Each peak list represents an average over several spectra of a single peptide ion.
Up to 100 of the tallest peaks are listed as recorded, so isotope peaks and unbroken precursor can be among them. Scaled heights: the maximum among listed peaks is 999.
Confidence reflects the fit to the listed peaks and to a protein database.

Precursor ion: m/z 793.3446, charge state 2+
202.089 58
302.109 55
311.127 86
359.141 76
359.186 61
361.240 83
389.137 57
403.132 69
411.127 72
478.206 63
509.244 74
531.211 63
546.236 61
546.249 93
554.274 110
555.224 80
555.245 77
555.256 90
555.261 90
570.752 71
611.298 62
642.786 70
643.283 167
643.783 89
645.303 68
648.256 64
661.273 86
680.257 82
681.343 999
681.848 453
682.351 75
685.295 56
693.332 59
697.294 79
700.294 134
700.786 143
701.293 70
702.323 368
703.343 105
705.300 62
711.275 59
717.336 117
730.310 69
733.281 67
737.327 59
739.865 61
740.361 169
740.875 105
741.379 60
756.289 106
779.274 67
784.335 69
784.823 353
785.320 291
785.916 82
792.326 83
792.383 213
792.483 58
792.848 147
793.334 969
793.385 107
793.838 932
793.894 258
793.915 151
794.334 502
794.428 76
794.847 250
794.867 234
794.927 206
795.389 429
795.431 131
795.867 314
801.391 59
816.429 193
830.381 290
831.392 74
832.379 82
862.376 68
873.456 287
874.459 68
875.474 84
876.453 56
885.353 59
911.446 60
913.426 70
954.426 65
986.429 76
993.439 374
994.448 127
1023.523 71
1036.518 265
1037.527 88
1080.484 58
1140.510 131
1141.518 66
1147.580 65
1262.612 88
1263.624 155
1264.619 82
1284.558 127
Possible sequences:
1. WDGSFYQFDAHGR - near certain
Matched intensity: 38%
Bonds covered: 7 of 12
Order not fixed by the main ion series: G3-S4, D9-R13
Fragment matches:
793.334 precursor++
793.838 precursor++ isotope
794.334 precursor++ 2nd isotope
993.439 y8
702.323 y6
784.823 precursor-NH3++
785.320 precursor-NH3++ isotope
830.381 y7
794.847 precursor++ 3rd isotope
700.786 y12++ isotope
700.294 y12++
1140.510 y9
1284.558 y11
994.448 y8 isotope
756.289 b6
555.261 y5
831.392 y7 isotope
570.752 y9++
642.786 y11++
701.293 y12++ 2nd isotope
784.335 precursor-H2O++
1141.518 y9 isotope
685.295 y6-NH3
302.109 b2

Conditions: Sample from Zea mays. Fragmented by CID.